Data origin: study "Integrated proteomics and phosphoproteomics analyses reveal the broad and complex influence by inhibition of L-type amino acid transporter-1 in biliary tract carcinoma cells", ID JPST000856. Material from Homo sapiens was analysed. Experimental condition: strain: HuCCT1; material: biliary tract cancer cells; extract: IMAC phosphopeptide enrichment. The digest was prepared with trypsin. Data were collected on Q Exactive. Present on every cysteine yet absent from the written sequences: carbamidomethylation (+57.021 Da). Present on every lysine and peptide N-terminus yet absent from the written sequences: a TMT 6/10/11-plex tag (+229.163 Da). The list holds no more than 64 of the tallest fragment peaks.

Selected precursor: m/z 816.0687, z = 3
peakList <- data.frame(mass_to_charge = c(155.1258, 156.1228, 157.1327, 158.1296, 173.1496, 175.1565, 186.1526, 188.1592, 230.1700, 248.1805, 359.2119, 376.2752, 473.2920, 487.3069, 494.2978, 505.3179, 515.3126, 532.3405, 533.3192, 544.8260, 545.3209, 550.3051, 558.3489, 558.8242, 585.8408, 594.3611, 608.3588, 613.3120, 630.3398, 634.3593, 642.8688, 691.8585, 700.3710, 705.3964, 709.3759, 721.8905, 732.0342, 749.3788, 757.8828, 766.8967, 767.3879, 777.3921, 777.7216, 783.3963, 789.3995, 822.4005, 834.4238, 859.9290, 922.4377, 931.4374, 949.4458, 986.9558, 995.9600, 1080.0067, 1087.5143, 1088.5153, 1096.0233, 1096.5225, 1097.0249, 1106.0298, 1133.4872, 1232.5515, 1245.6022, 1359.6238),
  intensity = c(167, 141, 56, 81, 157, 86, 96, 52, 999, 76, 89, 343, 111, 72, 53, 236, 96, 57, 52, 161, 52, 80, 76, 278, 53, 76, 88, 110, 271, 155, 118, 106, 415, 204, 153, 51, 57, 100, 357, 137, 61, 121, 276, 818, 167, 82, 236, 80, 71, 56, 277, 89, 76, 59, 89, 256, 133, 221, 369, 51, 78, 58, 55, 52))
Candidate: ERDKEVS[+79.9663]DDEAEEK, high
Modifications: phosphorylation on S7; Molecular formula: C90[13C]12H168N22[15N]3O41P; Bonds covered: 11 of 13; Source protein: Heat shock protein HSP 90-alpha (HSP90AA1, P07900); Location: 225-238; Species: Homo sapiens; Neutral mass: 2445.184 Da; Order not fixed by the main ion series: D8-E10
Identified fragments:
376.2752 → y(1)
505.3179 → y(2)
634.3593 → y(3)
705.3964 → y(4)
359.2119 → b(1)
515.3126 → b(2)
630.3398 → b(3)
494.2978 → b(4)++
558.8242 → b(5)++
608.3588 → b(6)++
691.8585 → b(7)++
487.3069 → y(2)-H2O
613.3120 → b(3)-NH3
550.3051 → b(5)-NH3++
642.8688 → b(7)-H3PO4++
473.2920 → DK internal
230.1700 → cleaved tag